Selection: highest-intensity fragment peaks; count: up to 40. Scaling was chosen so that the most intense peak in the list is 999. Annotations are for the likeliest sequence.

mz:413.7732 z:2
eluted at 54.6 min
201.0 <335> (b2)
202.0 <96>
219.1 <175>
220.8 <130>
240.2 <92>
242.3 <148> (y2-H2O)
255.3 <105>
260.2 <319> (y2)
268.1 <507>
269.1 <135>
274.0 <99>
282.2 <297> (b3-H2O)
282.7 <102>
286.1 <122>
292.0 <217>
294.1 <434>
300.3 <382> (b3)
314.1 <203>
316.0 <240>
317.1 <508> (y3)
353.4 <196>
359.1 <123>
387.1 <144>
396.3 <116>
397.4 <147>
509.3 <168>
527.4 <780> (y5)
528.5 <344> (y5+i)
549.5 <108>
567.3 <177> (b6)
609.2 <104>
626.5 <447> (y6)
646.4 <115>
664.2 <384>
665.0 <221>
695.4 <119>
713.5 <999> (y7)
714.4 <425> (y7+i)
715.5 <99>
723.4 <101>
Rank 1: LSVLPGLK, near certain
Molecular formula: C39H71N9O10
Theoretical neutral mass: 825.5324 Da
Explained intensity: 52%
Cleavages seen: 5 of 7
Measured neutral mass: 825.532 Da
Stretches of unproven order: L4-P5, L7-K8

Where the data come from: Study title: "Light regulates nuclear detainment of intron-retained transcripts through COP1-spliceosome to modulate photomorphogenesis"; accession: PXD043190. The sample material stems from Arabidopsis thaliana. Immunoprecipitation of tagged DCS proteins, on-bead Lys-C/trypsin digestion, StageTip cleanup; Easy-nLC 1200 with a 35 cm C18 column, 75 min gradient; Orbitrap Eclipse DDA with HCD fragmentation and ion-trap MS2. Sample conditions: genotype: DCS5 overexpression (YFP tag); treatment: immunoprecipitation bait DCS5 (YFP tag). Proteolysis: trypsin. For these spectra the fragmentation method was HCD. Fragment m/z values are accurate only to about 0.5.